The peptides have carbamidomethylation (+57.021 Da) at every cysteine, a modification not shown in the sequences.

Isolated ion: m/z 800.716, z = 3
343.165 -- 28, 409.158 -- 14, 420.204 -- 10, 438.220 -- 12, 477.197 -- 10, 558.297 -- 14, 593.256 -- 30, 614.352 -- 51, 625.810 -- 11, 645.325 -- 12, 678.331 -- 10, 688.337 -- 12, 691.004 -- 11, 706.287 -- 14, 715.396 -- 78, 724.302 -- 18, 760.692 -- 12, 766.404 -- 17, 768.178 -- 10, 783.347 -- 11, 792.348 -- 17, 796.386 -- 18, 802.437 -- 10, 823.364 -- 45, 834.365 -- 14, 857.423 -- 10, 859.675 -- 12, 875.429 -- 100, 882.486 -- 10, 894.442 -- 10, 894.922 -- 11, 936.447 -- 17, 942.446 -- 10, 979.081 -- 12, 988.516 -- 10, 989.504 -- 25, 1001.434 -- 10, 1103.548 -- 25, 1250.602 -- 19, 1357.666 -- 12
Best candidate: DVQYSMVLDVFDLCTPELQK, probability 99%
Modifications: only the fixed ones
Formula: C106H166N24O35S2
Calculated mass: 2399.1389 Da
Share of listed intensity explained: 61%
Bond coverage: 11 of 19
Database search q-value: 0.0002
Assigned peaks: 614.352 = y_5, 715.396 = y_6, 875.429 = y_7, 438.220 = y_7 2+, 988.516 = y_8, 1103.548 = y_9, 1250.602 = y_10, 625.810 = y_10 2+, 343.165 = b_3, 593.256 = b_5, 724.302 = b_6, 823.364 = b_7, 936.447 = b_8, 857.423 = y_7-H2O, 706.287 = b_6-H2O, 477.197 = internal DVFD

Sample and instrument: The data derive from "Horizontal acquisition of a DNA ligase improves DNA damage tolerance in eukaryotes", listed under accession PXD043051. Origin (species): Adineta vaga. Sample conditions: material: whole animal soluble protein extract. The peptides come from proteins digested with trypsin. Run on timsTOF Pro.